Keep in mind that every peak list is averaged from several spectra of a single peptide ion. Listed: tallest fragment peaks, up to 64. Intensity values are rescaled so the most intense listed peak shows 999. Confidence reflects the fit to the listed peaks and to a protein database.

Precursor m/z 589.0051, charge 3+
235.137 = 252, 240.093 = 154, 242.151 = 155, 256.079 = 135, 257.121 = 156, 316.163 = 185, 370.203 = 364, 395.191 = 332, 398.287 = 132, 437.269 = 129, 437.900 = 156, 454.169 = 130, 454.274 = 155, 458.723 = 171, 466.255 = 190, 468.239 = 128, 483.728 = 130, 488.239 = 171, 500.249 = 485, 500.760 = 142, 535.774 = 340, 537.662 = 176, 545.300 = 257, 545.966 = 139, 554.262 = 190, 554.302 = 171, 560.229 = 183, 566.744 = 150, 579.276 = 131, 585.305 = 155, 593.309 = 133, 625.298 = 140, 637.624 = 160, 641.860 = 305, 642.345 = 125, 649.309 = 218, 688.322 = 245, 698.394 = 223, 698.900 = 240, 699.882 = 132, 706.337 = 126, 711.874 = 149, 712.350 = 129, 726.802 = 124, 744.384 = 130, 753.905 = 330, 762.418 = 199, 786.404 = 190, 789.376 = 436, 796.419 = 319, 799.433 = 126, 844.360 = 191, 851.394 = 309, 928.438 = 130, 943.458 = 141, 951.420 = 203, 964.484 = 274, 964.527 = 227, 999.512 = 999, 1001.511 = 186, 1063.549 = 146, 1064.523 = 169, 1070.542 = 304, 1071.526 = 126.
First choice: IQQLIVAPLHYVQDK (confident)
Chemical formula: C82H133N21O22
Calculated mass: 1763.9934 Da
Share of listed intensity explained: 39%
Bond coverage: 7 of 14
Order taken from the database: I1-Q2, P8-L9, H10-K15
Peak identities:
235.137 = 252 ?, 240.093 = 154 ?, 242.151 = 155 b2+, 256.079 = 135 ?, 257.121 = 156 ?, 316.163 = 185 ?, 370.203 = 364 b3+, 395.191 = 332 y6++, 398.287 = 132 ?, 437.269 = 129 ?, 437.900 = 156 ?, 454.169 = 130 ?, 454.274 = 155 ?, 458.723 = 171 ?, 466.255 = 190 b4-NH3+, 468.239 = 128 ?, 483.728 = 130 ?, 488.239 = 171 ?, 500.249 = 485 y8++, 500.760 = 142 y8++ iso1, 535.774 = 340 y9++, 537.662 = 176 ?, 545.300 = 257 ?, 545.966 = 139 ?, 554.262 = 190 ?, 554.302 = 171 ?, 560.229 = 183 ?, 566.744 = 150 ?, 579.276 = 131 ?, 585.305 = 155 y10++, 593.309 = 133 ?, 625.298 = 140 ?, 637.624 = 160 ?, 641.860 = 305 y11++, 642.345 = 125 ?, 649.309 = 218 ?, 688.322 = 245 ?, 698.394 = 223 y12++, 698.900 = 240 y12++ iso1, 699.882 = 132 ?, 706.337 = 126 ?, 711.874 = 149 ?, 712.350 = 129 ?, 726.802 = 124 ?, 744.384 = 130 ?, 753.905 = 330 y13-NH3++, 762.418 = 199 y13++, 786.404 = 190 ?, 789.376 = 436 y6+, 796.419 = 319 ?, 799.433 = 126 ?, 844.360 = 191 ?, 851.394 = 309 ?, 928.438 = 130 ?, 943.458 = 141 ?, 951.420 = 203 ?, 964.484 = 274 ?, 964.527 = 227 ?, 999.512 = 999 y8+, 1001.511 = 186 ?, 1063.549 = 146 ?, 1064.523 = 169 ?, 1070.542 = 304 y9+, 1071.526 = 126 ?.

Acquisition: Species of origin: Zea mays. Fragmentation mode: CID.